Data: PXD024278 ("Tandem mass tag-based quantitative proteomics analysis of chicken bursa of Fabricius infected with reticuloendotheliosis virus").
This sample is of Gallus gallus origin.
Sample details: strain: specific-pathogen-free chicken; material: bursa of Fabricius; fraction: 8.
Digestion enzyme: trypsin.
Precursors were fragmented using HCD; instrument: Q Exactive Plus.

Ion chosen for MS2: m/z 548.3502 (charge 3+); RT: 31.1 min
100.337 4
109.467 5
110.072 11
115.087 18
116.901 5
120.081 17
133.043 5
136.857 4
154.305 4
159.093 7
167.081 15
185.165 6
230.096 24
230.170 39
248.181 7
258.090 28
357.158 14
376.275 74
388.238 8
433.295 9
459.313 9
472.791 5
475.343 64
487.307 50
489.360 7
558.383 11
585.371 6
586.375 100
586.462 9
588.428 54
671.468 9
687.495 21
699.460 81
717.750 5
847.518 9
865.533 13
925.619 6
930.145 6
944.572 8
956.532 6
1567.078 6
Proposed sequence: [TMT6plex]-TGVVLPC[Carbamidomethyl]VLVK[TMT6plex] (prob. 0.99)
Modified residues: a TMT 6/10/11-plex tag on the N-terminus, carbamidomethylation on C7 and a TMT 6/10/11-plex tag on K11
Theoretical neutral mass: 1642.0257 Da
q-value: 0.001
Protein: Fanconi anemia complementation group B (FANCB, A0A8V0X9C3)
Precursor neutral mass: 1642.029 Da
Order taken from the database: T1-G2
Ion assignments:
- 133.043: immonium C(cam)
- 230.096: PC[Carbamidomethyl]-CO internal
- 230.170: tag ion
- 258.090: PC[Carbamidomethyl] internal
- 357.158: PC[Carbamidomethyl]V internal
- 376.275: y1
- 388.238: b2
- 459.313: a3
- 472.791: y6 2+
- 475.343: y2
- 487.307: b3
- 558.383: a4
- 586.375: b4
- 588.428: y3
- 671.468: a5
- 687.495: y4
- 699.460: b5
- 847.518: y5
- 944.572: y6
- 956.532: b7